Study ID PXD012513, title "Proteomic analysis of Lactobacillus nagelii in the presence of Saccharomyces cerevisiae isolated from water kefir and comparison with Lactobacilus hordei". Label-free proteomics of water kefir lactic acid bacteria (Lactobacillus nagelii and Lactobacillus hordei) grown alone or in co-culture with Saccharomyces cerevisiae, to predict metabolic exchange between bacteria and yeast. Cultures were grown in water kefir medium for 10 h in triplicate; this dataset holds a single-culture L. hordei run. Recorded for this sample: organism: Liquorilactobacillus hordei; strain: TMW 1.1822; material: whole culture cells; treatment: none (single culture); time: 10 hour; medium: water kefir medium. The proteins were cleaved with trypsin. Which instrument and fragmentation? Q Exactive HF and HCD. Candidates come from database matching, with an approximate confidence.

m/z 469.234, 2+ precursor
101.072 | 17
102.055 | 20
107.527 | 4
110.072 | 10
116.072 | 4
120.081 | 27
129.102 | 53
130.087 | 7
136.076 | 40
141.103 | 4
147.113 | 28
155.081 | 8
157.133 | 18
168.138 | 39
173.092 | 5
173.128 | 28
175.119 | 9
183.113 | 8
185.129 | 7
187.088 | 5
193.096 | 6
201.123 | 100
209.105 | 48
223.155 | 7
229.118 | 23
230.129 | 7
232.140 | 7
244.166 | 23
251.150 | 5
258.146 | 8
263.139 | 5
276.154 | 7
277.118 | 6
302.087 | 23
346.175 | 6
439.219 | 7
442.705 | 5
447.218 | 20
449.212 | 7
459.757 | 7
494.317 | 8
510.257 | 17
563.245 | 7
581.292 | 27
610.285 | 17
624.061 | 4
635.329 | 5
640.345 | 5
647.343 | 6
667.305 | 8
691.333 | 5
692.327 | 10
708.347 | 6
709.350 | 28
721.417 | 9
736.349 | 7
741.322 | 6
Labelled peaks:
a2: 201.123
y1-H2O: 129.102
imm(Y): 136.076
y1: 147.113
y6: 709.350
y5: 581.292
b2: 229.118
imm(E): 102.055
imm(Q): 101.072
y4: 510.257
y6-NH3: 692.327
y2-H2O: 258.146
y3: 439.219
y2: 276.154
y1-NH3: 130.087
y6-H2O²⁺: 346.175
y6-H2O: 691.333
Ranked matches:
  DLQAAYEK (99%)
Modified residues: none; Formula: C41H64N10O15; Theoretical neutral mass: 936.4553 Da; Protein match: Spermidine/putrescine ABC transporter substrate-binding protein (BSQ49_09110, A0A3S6QQI3); Species: Liquorilactobacillus hordei; Order not shown by the fragments: D1-L2
Apparently also in the isolation window: HIDTAEMYGNEK (3+, m/z 469.88): b2 251.150, y4 447.218, y5 610.285, b6 667.305, y6 741.322